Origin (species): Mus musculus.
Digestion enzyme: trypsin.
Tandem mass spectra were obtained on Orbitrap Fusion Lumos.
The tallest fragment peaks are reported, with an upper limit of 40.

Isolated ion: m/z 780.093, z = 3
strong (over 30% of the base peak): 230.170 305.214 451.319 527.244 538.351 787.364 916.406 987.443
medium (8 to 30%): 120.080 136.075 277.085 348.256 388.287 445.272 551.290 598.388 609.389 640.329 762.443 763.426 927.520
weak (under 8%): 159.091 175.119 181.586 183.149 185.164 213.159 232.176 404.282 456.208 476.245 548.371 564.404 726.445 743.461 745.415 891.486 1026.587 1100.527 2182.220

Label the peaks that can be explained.
y1+ at 451.319; b5+ at 916.406; b6+ at 987.443; b2+ at 527.244; b4+ at 787.364; intact tag at 305.214; b3+ at 640.329; y2+ at 598.388; immonium F at 120.080; y5+ at 927.520; internal M[Oxidation]E at 277.085; b7+ at 1100.527; b1+ at 456.208; y6+ at 1026.587; internal LV-CO at 185.164; internal LV at 213.159; y3+ at 726.445

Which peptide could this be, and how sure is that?
[TMTpro]-C[Trioxidation]ALM[Oxidation]EALVLVSNQFK[TMTpro]
P(correct): 90%

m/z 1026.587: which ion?
m/z 1026.587 represents y6+, namely the last 6 residues (VSNQFK), charge 1+.

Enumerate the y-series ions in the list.
y1, y2, y3, y5 and y6.